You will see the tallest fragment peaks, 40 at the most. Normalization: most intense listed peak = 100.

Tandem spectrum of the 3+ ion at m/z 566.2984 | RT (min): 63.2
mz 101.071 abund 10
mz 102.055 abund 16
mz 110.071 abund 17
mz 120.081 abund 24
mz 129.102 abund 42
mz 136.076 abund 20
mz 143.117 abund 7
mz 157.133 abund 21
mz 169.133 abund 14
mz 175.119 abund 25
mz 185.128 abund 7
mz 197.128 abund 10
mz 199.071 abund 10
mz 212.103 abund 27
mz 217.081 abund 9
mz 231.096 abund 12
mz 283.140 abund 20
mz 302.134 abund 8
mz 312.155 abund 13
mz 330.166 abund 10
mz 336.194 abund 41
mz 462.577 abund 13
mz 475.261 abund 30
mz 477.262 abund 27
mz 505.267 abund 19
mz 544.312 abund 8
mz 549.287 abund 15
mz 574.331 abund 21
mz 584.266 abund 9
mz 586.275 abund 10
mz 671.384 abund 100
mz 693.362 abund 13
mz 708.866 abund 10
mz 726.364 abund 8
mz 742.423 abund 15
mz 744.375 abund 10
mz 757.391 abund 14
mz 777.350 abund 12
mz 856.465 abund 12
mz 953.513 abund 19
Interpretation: ESLITEAPNAPVTAQR - high, 99%
Mods: none; Elemental formula: C72H121N21O26; Calculated monoisotopic mass: 1695.8792 Da; Error: -3.4 ppm; Backbone bonds with an ion: 9 of 15
Peak labels:
| m/z | ion |
|---|---|
| 671.38 | y(6) |
| 336.19 | y(6)++ |
| 475.26 | y(4) |
| 212.10 | int. PN |
| 477.26 | y(9)++ |
| 175.12 | y(1) |
| 574.33 | y(5) |
| 283.14 | int. APN |
| 953.51 | y(9) |
| 102.06 | a(1) |
| 742.42 | y(7) |
| 169.13 | int. PV-CO |
| 312.16 | b(3)-H2O |
| 231.10 | int. TE |
| 856.47 | y(8) |
| 199.07 | b(2)-H2O |
| 330.17 | b(3) |
| 744.38 | b(7) |
| 197.13 | int. PV |
| 101.07 | imm. Q |
| 217.08 | b(2) |
| 726.36 | b(7)-H2O |
| 302.13 | int. TEA |

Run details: Sample conditions: material: tempeh; extract: SDS lysate, S-Trap tryptic peptides. Proteolytic enzyme: trypsin. Instrument: Orbitrap Exploris 480; fragmentation: HCD.